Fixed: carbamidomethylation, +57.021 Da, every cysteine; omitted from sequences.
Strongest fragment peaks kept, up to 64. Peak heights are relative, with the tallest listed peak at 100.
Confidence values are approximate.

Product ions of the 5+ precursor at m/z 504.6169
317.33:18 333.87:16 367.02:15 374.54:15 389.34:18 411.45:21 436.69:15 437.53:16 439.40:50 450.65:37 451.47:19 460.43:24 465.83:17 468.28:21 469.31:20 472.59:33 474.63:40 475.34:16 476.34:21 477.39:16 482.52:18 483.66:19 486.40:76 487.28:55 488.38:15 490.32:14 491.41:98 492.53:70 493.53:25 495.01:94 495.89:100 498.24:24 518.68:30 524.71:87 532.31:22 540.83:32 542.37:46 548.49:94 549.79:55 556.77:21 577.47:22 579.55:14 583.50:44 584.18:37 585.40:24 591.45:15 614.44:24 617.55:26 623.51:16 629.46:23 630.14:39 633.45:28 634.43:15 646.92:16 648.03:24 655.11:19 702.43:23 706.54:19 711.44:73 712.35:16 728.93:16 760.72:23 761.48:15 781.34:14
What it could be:
1) SREMEDEADGGDEVVNSDDHKGK | firm
Modifications: none
Elemental formula: C98H155N31O45S
Calculated mass: 2518.0514 Da
Backbone bonds with an ion: 7 of 22
Neutral mass: 2518.048 Da
Residues the ladder does not order: S1-E5, D6-E7, G10-D12, V14-D18, D19-K23
Assignments:
317.33 → b5++
439.40 → b7++
524.71 → y15+++
532.31 → b9++
548.49 → y16+++
584.18 → y5
614.44 → y11++
646.92 → b12++
711.44 → b13++
728.93 → y14++

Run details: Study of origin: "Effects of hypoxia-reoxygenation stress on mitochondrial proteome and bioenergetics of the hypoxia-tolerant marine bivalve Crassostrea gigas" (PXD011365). This sample is of Magallana gigas origin. Sample details: material: gill mitochondria; extract: phosphoprotein-enriched mitochondrial proteins. The proteins underwent trypsin digestion. Fragment masses are of low resolution, good to about 0.5 m/z.